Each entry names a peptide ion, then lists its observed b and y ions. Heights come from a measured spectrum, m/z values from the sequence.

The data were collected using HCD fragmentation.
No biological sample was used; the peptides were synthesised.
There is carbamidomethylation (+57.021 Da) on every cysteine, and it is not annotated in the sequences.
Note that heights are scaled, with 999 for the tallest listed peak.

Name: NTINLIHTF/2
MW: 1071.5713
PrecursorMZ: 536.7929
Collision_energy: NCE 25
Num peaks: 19
166.086 274 y1
216.098 585 b2
267.134 147 y2
329.182 129 b3
403.730 13 b7^2
404.193 414 y3
429.248 52 y7^2
443.225 62 b4
454.253 54 b8^2
479.771 48 y8^2
517.277 209 y4
556.309 75 b5
630.361 171 y5
669.393 18 b6
744.404 999 y6
806.452 42 b7
857.488 789 y7
907.500 54 b8
958.536 40 y8

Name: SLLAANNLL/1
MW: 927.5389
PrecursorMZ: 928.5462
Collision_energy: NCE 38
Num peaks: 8
132.102 16 y1
201.123 999 b2
245.186 50 y2
314.207 969 b3
385.245 287 b4
456.282 79 b5
570.325 48 b6
684.367 33 b7

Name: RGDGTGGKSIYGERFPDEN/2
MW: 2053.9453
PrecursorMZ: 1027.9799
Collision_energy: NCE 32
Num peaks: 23
214.130 26 b2
262.103 14 y2
329.157 552 b3
386.178 15 b4
474.183 77 y4
487.226 19 b5
544.247 18 b6
601.269 24 b7
621.251 43 y5
717.858 204 b14^2
729.364 47 b8
791.392 86 b15^2
839.918 13 b16^2
897.432 999 b17^2
929.480 24 b10
949.929 37 y18^2
961.953 263 b18^2
963.417 21 y8
1092.543 32 b11
1126.480 24 y9
1278.607 61 b13
1326.596 23 y11
1726.803 104 y16

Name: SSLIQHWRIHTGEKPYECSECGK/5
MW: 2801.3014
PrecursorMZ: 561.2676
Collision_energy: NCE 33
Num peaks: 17
147.113 662 y1
175.071 926 b2
204.134 338 y2
288.155 386 b3
364.165 773 y3
370.639 135 y6^2
493.208 140 y4
504.772 147 b8^2
565.218 464 y9^2
580.240 481 y5
712.991 524 y17^3
740.270 559 y6
758.677 999 y18^3
772.821 240 y13^2
801.364 601 y19^3
869.313 345 y7
1129.429 455 y9

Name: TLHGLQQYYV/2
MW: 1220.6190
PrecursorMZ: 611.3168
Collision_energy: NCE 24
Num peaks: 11
118.086 64 y1
281.150 503 y2
389.714 67 b7^2
444.213 48 y3
471.246 476 b8^2
522.303 46 b5
552.777 264 b9^2
650.362 80 b6
778.421 365 b7
941.484 999 b8
1104.547 178 b9

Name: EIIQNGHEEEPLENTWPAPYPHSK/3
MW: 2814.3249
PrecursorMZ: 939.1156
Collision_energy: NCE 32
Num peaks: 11
243.134 155 b2
468.257 619 y4
638.794 133 b11^2
728.373 474 y6
799.410 134 y7
896.462 999 y8
1082.542 130 y9
1179.528 332 b10
1183.589 90 y10
1297.632 103 y11
1389.664 119 b12

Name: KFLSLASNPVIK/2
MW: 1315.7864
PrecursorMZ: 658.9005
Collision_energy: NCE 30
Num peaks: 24
147.113 540 y1
260.197 667 y2
276.171 380 b2
359.265 25 y3
389.255 304 b3
431.245 181 b8^2
456.318 476 y4
476.287 170 b4
479.771 270 b9^2
529.306 78 b10^2
570.361 75 y5
589.371 319 b5
657.393 380 y6
660.408 165 b6
728.430 898 y7
747.440 38 b7
841.514 506 y8
861.483 756 b8
928.546 973 y9
958.536 38 b9
1041.630 999 y10
1057.604 536 b10
1170.688 223 b11
1188.699 579 y11

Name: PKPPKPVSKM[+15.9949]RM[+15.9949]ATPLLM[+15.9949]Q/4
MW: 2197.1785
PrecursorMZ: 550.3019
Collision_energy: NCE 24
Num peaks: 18
147.076 648 y1
226.155 527 b2
274.681 17 b5^2
294.112 290 y2
323.208 28 b3
372.742 6 b7^2
407.196 57 y3
494.276 6 b13^3
527.958 39 b14^3
560.309 21 b15^3
598.004 517 b16^3
617.333 25 y5
635.699 999 b17^3
658.351 180 y17^3
684.710 630 b18^3
791.434 17 b14^2
896.502 143 b16^2
953.044 78 b17^2

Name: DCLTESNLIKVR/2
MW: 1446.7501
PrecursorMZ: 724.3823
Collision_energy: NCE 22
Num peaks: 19
175.119 248 y1
274.187 109 y2
276.065 417 b2
389.149 195 b3
402.282 407 y3
490.197 213 b4
515.366 114 y4
530.311 165 y9^2
586.854 335 y10^2
619.239 43 b5
666.869 999 y11^2
742.493 142 y6
829.525 369 y7
933.398 37 b8
958.568 332 y8
1046.482 134 b9
1059.616 498 y9
1172.700 150 y10
1273.646 128 b11

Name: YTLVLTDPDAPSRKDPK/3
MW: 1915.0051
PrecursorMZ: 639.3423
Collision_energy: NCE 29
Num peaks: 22
147.113 74 y1
244.166 999 y2
265.118 242 b2
359.193 24 y3
378.202 130 b3
449.759 59 y8^2
477.271 96 b4
555.799 419 y10^2
590.355 18 b5
613.312 96 y11^2
663.836 283 y12^2
720.378 577 y13^2
769.912 306 y14^2
806.429 10 b7
826.454 266 y15^2
827.473 112 y7
836.931 42 b15^2
876.978 53 y16^2
898.510 52 y8
1110.590 98 y10
1225.617 17 y11
1326.665 16 y12

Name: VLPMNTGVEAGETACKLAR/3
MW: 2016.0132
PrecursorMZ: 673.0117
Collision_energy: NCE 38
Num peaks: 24
175.119 743 y1
213.160 267 b2
246.156 247 y2
324.187 63 y5^2
359.240 229 y3
359.705 64 y6^2
410.229 78 y7^2
487.335 213 y4
503.261 70 y9^2
538.779 210 y10^2
603.301 219 y11^2
647.366 427 y5
681.346 186 y13^2
718.403 470 y6
731.870 140 y14^2
788.891 66 y15^2
819.451 709 y7
948.493 300 y8
1005.515 999 y9
1076.552 853 y10
1205.594 879 y11
1304.663 144 y12
1361.684 221 y13
1462.732 73 y14

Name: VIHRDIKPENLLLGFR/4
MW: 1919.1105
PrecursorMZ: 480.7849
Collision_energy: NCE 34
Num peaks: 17
175.119 229 y1
213.160 121 b2
311.177 25 b5^2
322.187 48 y2
350.219 46 b3
379.209 485 y3
439.254 31 b11^3
492.293 999 y4
529.803 61 y9^2
569.993 41 y14^3
601.836 185 b10^2
605.377 200 y5
621.347 141 b5
658.378 249 b11^2
714.920 28 b12^2
734.431 124 b6
862.526 93 b7

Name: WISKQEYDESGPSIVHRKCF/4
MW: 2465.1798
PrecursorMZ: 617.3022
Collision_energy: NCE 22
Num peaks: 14
166.086 126 y1
300.171 133 b2
468.235 50 b7^2
525.748 65 b8^2
572.308 72 y9^2
590.269 75 b9^2
600.819 116 y10^2
644.335 250 y11^2
708.856 147 y12^2
723.013 999 y18^3
760.707 182 y19^3
766.370 301 y13^2
772.399 46 b6
935.462 42 b7

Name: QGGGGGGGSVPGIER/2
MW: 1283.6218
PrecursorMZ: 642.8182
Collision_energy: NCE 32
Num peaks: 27
175.119 70 y1
186.087 55 b2
243.109 28 b3
300.130 18 b4
304.162 58 y2
357.152 10 b5
417.246 10 y3
471.195 4 b7
474.267 51 y4
521.767 3 y12^2
528.216 4 b8
550.278 3 y13^2
571.320 999 y5
578.789 6 y14^2
615.248 6 b9
670.388 97 y6
714.317 11 b10
757.420 88 y7
814.442 126 y8
868.391 2 b12
871.463 165 y9
928.485 142 y10
985.506 83 y11
1042.528 61 y12
1099.549 91 y13
1110.517 2 b14
1156.571 58 y14